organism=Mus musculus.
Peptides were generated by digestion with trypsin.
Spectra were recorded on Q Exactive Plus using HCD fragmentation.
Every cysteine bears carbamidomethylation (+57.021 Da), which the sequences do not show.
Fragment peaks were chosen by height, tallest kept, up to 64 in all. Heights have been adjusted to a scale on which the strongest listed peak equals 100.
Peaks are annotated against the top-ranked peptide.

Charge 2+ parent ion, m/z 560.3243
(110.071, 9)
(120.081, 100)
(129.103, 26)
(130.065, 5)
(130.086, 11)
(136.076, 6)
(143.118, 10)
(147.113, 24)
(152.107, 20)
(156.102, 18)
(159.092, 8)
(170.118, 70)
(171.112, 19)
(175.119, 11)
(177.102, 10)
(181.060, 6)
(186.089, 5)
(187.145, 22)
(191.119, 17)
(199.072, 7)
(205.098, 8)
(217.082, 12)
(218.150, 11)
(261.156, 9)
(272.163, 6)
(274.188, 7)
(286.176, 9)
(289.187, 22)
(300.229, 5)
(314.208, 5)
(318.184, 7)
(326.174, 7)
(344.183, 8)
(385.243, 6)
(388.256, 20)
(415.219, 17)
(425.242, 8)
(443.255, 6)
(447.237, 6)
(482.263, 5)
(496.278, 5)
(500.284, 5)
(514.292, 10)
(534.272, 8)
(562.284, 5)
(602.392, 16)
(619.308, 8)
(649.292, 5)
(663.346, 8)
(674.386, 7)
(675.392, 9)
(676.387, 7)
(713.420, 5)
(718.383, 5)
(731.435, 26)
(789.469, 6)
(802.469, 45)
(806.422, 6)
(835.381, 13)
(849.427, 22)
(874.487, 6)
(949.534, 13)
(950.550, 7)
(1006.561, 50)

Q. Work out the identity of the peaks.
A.
120.081,imm. F
1006.561,y9
802.469,y7
129.103,y1-18
731.435,y6
147.113,y1
289.187,y3
388.256,y4
171.112,b2
415.219,internal AEK(hib)
602.392,y5
949.534,y8
218.150,y2
130.086,y1-17
177.102,internal GF-28
514.292,internal AEK(hib)V
143.118,a2
344.183,internal EK(hib)
205.098,internal GF
318.184,b3
326.174,internal EK(hib)-18
385.243,internal K(hib)VA
272.163,y3-17
562.284,internal FAEK(hib)
314.208,internal K(hib)V
713.420,y6-18

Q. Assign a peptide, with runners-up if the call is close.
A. IGFAEK(hib)VAAK
Assignment confidence: probable

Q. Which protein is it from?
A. Fumarate hydratase, mitochondrial (Fh, P97807), residues 284 to 293; number of other genes with the same peptide: 1.

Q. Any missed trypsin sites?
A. Zero.

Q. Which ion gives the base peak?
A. m/z: 120.081 | Ion: imm. F | Description: the immonium ion of phenylalanine